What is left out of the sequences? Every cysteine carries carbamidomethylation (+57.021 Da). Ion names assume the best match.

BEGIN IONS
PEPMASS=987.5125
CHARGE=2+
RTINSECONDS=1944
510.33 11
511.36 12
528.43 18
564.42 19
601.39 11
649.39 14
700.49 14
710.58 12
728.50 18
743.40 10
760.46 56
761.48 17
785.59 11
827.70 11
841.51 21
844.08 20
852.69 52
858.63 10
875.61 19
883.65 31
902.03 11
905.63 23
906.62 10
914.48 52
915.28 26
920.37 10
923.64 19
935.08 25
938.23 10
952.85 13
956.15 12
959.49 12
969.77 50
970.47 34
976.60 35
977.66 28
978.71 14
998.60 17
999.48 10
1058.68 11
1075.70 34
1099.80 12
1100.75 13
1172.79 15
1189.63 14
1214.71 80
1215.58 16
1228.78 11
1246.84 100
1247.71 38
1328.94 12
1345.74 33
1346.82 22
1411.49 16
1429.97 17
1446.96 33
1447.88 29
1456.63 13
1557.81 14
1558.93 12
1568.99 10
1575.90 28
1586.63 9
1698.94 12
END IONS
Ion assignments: 510.33 (b5-H2O), 511.36 (b5-NH3), 528.43 (b5), 601.39 (a6), 700.49 (a7), 710.58 (b7-H2O), 728.50 (b7), 743.40 (y6-NH3), 760.46 (y6), 761.48 (y6 M+1), 785.59 (b8), 852.69 (y15(2+)), 875.61 (y7), 902.03 (y16(2+)), 914.48 (b17(2+)), 959.49 (y8-NH3 or y17(2+)), 976.60 (y8), 977.66 (y8 M+1), 998.60 (b10), 999.48 (b10 M+1), 1058.68 (y9-NH3), 1075.70 (y9), 1099.80 (b11), 1189.63 (y10), 1214.71 (b12), 1215.58 (b12 M+1), 1228.78 (y11-H2O), 1246.84 (y11), 1247.71 (y11 M+1), 1345.74 (y12), 1346.82 (y12 M+1), 1446.96 (y13), 1447.88 (y13 M+1), 1557.81 (y14-H2O or a15), 1568.99 (b15-NH3), 1575.90 (y14), 1698.94 (b16)
Top candidate: GNVKETVGNVTDNKELEK
ID confidence: confident, 99%
Mods: none
Elemental formula: C82H140N24O32
Precursor mass error: +2.0 ppm
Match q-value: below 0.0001
Source protein: UPF0337 protein SAV1625 (SAV1625, Q99TM4)
Neutral mass: 1973.010 Da
Order not shown by the fragments: G1-N2, N13-L16

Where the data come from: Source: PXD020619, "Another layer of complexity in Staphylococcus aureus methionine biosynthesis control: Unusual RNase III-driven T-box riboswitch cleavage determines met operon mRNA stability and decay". Sample: Staphylococcus aureus subsp. aureus str. Newman. Conditions of this sample: strain: Newman; material: cells; medium: chemically defined medium without methionine; treatment: methionine addition after methionine deprivation; dose: 10 mM methionine; time: 60 min after methionine addition; method: Orbitrap Elite, label-free. Digestion of the proteins employed trypsin. Fragmentation technique: CID. Low-resolution MS/MS; allow 0.5 m/z on fragment masses.